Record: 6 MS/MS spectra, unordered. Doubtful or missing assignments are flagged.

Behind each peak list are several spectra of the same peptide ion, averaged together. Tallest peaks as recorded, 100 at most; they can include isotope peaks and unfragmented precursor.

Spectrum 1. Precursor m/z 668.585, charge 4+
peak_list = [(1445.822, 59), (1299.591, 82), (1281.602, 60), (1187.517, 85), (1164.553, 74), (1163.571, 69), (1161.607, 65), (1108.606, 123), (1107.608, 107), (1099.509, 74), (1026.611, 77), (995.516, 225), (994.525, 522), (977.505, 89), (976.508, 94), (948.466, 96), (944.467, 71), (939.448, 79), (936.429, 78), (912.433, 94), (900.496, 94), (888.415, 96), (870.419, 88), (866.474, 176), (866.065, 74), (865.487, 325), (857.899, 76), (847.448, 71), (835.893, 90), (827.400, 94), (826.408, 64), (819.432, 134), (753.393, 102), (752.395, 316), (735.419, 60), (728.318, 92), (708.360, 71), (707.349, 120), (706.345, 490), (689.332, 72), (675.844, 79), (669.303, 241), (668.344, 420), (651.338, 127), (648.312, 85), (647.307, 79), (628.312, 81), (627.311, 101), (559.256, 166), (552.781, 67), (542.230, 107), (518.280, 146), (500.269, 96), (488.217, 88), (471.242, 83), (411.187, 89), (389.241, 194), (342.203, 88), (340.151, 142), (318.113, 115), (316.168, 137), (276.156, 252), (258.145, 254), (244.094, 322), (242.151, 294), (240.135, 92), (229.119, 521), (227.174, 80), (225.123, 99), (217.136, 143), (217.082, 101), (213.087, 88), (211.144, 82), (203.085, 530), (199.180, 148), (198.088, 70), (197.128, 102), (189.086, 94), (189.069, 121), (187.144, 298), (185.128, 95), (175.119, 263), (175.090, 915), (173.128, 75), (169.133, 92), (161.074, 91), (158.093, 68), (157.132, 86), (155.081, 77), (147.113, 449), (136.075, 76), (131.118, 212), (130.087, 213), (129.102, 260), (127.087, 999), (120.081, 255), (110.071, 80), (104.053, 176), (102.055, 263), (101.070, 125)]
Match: AMLQDIATLTGGTVISEEIGMELEK plus a sodium ion in place of a proton (+21.982 Da), site not determined 0.99
From protein: Chaperonin GroEL (groEL, P0A6F5)
Matched peaks: 101.07 imm(Q) | 102.06 imm(E) | 104.05 imm(M) | 129.10 y1-H2O | 130.09 y1-NH3 | 147.11 y1 | 175.09 a2 | 203.09 b2 | 258.15 y2-H2O | 276.16 y2 | 316.17 b3 | 318.11 int(GME) | 389.24 y3 | 488.22 int(MLQD) | 500.27 y4-H2O | 518.28 y4 | 542.23 b5-NH3 | 559.26 b5 | 689.33 y6-NH3 | 706.35 y6 | 707.35 y6+i | 708.36 y6+2i | 819.43 y7 | 826.41 b8-H2O | 827.40 b8-NH3 | 857.90 y16^2 | 948.47 y8 | 1099.51 y9 | 1281.60 y11-H2O | 1299.59 y11

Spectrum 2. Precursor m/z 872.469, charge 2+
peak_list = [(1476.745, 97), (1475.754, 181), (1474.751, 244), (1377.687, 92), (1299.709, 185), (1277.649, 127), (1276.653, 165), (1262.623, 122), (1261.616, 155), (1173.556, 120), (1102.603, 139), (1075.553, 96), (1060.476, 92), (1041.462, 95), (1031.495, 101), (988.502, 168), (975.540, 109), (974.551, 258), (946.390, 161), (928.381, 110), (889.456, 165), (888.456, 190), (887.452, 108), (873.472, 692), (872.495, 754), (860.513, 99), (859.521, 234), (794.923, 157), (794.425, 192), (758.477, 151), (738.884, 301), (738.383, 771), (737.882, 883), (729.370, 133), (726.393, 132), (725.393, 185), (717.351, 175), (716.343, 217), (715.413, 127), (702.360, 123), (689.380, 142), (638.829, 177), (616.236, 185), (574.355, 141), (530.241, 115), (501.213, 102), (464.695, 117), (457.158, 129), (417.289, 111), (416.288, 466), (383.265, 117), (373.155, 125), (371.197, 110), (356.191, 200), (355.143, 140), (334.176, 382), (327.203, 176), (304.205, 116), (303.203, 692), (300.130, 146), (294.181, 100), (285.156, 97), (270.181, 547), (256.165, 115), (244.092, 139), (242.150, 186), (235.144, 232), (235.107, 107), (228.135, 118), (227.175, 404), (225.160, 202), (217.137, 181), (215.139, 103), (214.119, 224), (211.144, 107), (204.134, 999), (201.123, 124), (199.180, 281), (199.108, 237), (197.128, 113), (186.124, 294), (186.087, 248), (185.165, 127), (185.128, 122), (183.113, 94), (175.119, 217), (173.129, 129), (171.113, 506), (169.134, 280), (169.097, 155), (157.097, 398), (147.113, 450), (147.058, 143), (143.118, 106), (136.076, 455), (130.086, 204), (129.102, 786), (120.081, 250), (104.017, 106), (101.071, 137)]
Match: GVLPTC(pam)QDTGTAIIVGK 0.99
Modifications: propionamide on C6; Intensity explained: 46%; Backbone bonds with an ion: 11 of 16
Matched peaks: 101.07 imm(Q) | 129.10 a2 | 130.09 y1-NH3 | 147.11 y1 | 157.10 b2 | 186.12 y2-H2O | 204.13 y2 | 270.18 b3 | 303.20 y3 | 304.21 y3+i | 355.14 int(PTC(pam)-H2O) | 373.16 int(PTC(pam)) | 383.27 int(IIVG) | 416.29 y4 | 417.29 y4+i | 501.21 int(PTC(pam)Q) | 616.24 int(PTC(pam)QD) | 638.83 y12^2 | 729.37 y14-NH3^2 | 737.88 y14^2 | 738.38 y14^2+i | 738.88 y14^2+2i | 758.48 y8 | 794.43 y15^2 | 794.92 y15^2+i | 859.52 y9 | 860.51 y9+i | 974.55 y10 | 975.54 y10+i | 1102.60 y11 | 1276.65 y12 | 1277.65 y12+i | 1474.75 y14 | 1475.75 y14+i | 1476.75 y14+2i

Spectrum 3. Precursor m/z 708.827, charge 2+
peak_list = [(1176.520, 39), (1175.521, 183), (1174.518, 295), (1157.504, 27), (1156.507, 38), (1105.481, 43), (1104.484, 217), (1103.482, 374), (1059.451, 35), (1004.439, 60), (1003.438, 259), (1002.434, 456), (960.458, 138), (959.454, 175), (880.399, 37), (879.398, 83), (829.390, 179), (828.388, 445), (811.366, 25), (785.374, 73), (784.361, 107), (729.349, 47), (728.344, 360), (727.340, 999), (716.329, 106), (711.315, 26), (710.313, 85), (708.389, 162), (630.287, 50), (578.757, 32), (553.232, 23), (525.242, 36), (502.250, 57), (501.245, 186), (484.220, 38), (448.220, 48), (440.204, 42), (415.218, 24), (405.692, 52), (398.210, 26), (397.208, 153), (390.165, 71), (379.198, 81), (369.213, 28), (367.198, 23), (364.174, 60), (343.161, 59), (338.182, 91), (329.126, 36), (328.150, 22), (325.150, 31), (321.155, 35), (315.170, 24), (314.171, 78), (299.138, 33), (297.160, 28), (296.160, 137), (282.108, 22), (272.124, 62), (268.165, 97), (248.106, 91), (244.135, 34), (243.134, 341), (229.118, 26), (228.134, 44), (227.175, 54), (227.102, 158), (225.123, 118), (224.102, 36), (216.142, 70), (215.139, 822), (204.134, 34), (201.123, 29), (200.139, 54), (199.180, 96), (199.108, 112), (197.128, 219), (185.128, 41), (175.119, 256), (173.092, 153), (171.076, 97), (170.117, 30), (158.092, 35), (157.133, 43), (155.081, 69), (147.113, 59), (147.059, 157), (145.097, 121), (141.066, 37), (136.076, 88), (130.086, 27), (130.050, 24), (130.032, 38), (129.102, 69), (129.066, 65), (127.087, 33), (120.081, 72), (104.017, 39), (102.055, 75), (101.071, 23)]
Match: ELATC(pam)TPEYYR 0.99
Modifications: propionamide on C5; Intensity explained: 72%; Backbone bonds with an ion: 9 of 10; From protein: Leucine--tRNA ligase (leuS, P07813)
Matched peaks: 102.06 a1 | 136.08 imm(Y) | 145.10 int(AT-CO) | 155.08 int(AT-H2O) | 157.13 int(LA-CO) | 158.09 y1-NH3 | 173.09 int(AT) | 175.12 y1 | 185.13 int(LA) | 199.11 int(TP) | 215.14 a2 | 216.14 a2+i | 225.12 b2-H2O | 227.10 int(PE) | 243.13 b2 | 244.14 b2+i | 296.16 b3-H2O | 297.16 b3-H2O+i | 314.17 b3 | 315.17 b3+i | 321.16 y2-NH3 | 328.15 int(TPE) | 338.18 y2 | 364.17 y5^2 | 390.17 int(PEY) | 397.21 b4-H2O | 398.21 b4-H2O+i | 405.69 y6-H2O^2 | 415.22 b4 | 484.22 y3-NH3 | 501.25 y3 | 502.25 y3+i | 553.23 int(PEYY) | 578.76 y9-H2O^2 | 630.29 y4 | 727.34 y5 | 728.34 y5+i | 729.35 y5+2i | 811.37 y6-NH3 | 828.39 y6 | 829.39 y6+i | 1002.43 y7 | 1003.44 y7+i | 1004.44 y7+2i | 1103.48 y8 | 1104.48 y8+i | 1105.48 y8+2i | 1156.51 y9-H2O | 1157.50 y9-H2O+i | 1174.52 y9 | 1175.52 y9+i | 1176.52 y9+2i

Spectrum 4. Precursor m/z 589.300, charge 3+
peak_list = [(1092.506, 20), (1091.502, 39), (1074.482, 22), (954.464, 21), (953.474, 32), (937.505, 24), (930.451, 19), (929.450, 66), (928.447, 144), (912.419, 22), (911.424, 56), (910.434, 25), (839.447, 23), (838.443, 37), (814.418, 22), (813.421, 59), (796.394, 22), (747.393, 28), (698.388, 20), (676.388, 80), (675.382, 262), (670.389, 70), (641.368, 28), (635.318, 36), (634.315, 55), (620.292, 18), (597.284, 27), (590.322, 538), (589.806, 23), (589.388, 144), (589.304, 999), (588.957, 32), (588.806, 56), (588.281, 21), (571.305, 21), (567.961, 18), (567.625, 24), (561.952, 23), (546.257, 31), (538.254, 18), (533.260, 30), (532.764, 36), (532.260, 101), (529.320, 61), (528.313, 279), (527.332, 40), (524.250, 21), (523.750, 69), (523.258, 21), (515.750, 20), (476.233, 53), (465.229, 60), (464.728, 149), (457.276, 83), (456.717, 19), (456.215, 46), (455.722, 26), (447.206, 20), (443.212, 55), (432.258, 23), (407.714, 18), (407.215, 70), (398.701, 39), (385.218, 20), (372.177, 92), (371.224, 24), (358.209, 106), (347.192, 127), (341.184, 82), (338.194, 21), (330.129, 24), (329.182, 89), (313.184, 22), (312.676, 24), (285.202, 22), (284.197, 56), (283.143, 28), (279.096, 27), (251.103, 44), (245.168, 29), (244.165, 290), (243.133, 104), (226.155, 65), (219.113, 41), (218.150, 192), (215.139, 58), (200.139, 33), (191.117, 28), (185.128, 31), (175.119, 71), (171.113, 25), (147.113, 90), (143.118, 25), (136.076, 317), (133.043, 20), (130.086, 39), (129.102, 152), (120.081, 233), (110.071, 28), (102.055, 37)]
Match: KRLENGDDYFAVNPK 0.75; alternatively KRLENGDN(deam)YFAVNPK 0.10
Matched peaks, taking the likeliest candidate: 102.06 imm(E) | 120.08 imm(F) | 129.10 y1-H2O | 130.09 y1-NH3 | 136.08 imm(Y) | 143.12 int(AV-CO) | 147.11 y1 | 171.11 int(AV) | 191.12 int(FA-CO) | 215.14 int(LE-CO) | 219.11 int(FA) | 226.16 y2-H2O | 243.13 int(LE) | 244.17 y2 | 245.17 y2+i | 251.10 int(DY-CO) | 279.10 int(DY) | 312.68 b5-NH3^2 | 338.19 y6^2 | 341.18 y3-NH3 | 358.21 y3 | 398.70 b7-NH3^2 | 407.22 b7^2 | 407.71 b7^2+i | 455.72 b8-H2O^2 | 456.22 b8-NH3^2 | 456.72 b8-NH3^2+i | 457.28 y4 | 464.73 b8^2 | 465.23 b8^2+i | 527.33 b4 | 528.31 y5 | 529.32 y5+i | 546.26 b9^2 | 589.30 precursor^3 | 620.29 y11^2 | 641.37 b5 | 675.38 y6 | 676.39 y6+i | 698.39 b6 | 796.39 b7-NH3 | 813.42 b7 | 814.42 b7+i | 838.44 y7 | 839.45 y7+i | 910.43 b8-H2O | 911.42 b8-NH3 | 912.42 b8-NH3+i | 928.45 b8 | 929.45 b8+i | 930.45 b8+2i | 953.47 y8 | 954.46 y8+i | 1074.48 b9-NH3 | 1091.50 b9 | 1092.51 b9+i

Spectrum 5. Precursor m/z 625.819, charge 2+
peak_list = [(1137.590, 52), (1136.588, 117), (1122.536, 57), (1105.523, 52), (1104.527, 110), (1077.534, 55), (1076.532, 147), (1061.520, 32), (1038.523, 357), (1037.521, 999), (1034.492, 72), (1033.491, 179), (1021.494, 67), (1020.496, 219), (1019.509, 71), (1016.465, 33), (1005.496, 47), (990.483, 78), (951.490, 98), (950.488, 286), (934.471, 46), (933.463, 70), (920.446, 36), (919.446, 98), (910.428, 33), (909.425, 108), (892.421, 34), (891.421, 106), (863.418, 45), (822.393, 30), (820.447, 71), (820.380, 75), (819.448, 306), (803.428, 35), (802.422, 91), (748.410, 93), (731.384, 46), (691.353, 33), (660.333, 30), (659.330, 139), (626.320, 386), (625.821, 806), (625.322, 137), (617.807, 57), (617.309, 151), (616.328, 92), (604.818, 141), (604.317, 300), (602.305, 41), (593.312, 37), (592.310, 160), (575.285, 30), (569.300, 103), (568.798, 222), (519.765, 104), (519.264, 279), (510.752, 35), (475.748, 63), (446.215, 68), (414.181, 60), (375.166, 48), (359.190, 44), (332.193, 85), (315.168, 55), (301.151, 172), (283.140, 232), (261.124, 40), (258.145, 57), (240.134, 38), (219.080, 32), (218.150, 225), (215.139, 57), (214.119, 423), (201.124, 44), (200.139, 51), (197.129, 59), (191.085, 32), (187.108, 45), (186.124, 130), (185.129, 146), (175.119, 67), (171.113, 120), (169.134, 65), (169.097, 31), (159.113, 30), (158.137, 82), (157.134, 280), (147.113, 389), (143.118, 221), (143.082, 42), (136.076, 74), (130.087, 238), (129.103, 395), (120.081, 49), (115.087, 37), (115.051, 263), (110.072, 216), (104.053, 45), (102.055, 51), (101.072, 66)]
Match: (carb)-AVSMARPYNAK 0.99
Modifications: carbamylation on the N-terminus; Intensity explained: 76%; Backbone bonds with an ion: 9 of 10; From protein: Universal stress protein A (uspA, P0AED0)
Matched peaks: 104.05 imm(M) | 115.05 b1 | 129.10 y1-H2O | 130.09 y1-NH3 | 136.08 imm(Y) | 147.11 y1 | 159.11 int(VS-CO) | 169.10 int(VS-H2O) | 186.12 a2 | 187.11 int(VS) | 191.09 int(SM-CO) | 200.14 y2-H2O | 201.12 y2-NH3 | 214.12 b2 | 218.15 y2 | 219.08 int(SM) | 261.12 int(PY) | 283.14 b3-H2O | 301.15 b3 | 315.17 y3-NH3 | 332.19 y3 | 359.19 int(MAR) | 375.17 int(PYN) | 414.18 b4-H2O | 446.22 int(SMAR) | 475.75 y8^2 | 510.75 y9-NH3^2 | 519.26 y9^2 | 519.77 y9^2+i | 568.80 y10^2 | 569.30 y10^2+i | 575.29 y5-NH3 | 592.31 y5 | 593.31 y5+i | 617.31 precursor-NH3^2 | 617.81 precursor-NH3^2+i | 625.82 precursor^2 | 626.32 precursor^2+i | 659.33 b6 | 660.33 b6+i | 731.38 y6-NH3 | 748.41 y6 | 802.42 y7-NH3 | 803.43 y7-NH3+i | 819.45 y7 | 820.45 y7+i | 919.45 b8 | 920.45 b8+i | 933.46 y8-NH3 | 934.47 y8-NH3+i | 950.49 y8 | 951.49 y8+i | 1005.50 a9 | 1016.47 b9-NH3 | 1019.51 y9-H2O | 1020.50 y9-NH3 | 1021.49 y9-NH3+i | 1033.49 b9 | 1034.49 b9+i | 1037.52 y9 | 1038.52 y9+i | 1076.53 a10 | 1077.53 a10+i | 1104.53 b10 | 1105.52 b10+i | 1136.59 y10 | 1137.59 y10+i

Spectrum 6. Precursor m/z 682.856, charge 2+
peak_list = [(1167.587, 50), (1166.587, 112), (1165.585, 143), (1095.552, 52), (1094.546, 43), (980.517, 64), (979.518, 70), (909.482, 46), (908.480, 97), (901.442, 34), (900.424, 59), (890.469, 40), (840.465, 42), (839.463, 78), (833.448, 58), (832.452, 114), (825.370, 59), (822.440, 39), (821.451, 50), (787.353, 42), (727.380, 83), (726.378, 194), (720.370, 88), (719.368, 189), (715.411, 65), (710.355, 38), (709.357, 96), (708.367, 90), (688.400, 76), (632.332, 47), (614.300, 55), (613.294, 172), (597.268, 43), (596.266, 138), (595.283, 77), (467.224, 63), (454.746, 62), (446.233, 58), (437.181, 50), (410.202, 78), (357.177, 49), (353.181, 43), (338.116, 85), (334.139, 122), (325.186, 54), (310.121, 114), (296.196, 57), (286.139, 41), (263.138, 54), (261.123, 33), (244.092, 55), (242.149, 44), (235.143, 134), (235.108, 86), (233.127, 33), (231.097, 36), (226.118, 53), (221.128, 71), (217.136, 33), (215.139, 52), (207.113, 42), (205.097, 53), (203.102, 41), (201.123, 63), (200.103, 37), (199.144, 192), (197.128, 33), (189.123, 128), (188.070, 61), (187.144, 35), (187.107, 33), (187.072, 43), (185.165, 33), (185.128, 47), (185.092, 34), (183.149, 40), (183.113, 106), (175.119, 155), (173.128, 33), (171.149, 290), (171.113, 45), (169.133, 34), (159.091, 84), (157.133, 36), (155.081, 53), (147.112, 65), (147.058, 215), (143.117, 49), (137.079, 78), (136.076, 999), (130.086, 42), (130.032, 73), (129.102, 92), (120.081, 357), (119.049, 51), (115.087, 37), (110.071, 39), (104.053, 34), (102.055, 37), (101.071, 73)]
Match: VVADF(deam)LSSVGVDR 0.99
Modifications: deamidation on F5; Intensity explained: 19%; Backbone bonds with an ion: 6 of 12; From protein: Ribose-phosphate pyrophosphokinase (prs, P0A717)
Matched peaks: 120.08 imm(F) | 171.15 a2 | 175.12 y1 | 199.14 b2 | 446.23 y4 | 632.33 y6 | 719.37 y7 | 720.37 y7+i | 832.45 y8 | 833.45 y8+i

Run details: Organism of origin: Escherichia coli. The data were collected using HCD fragmentation.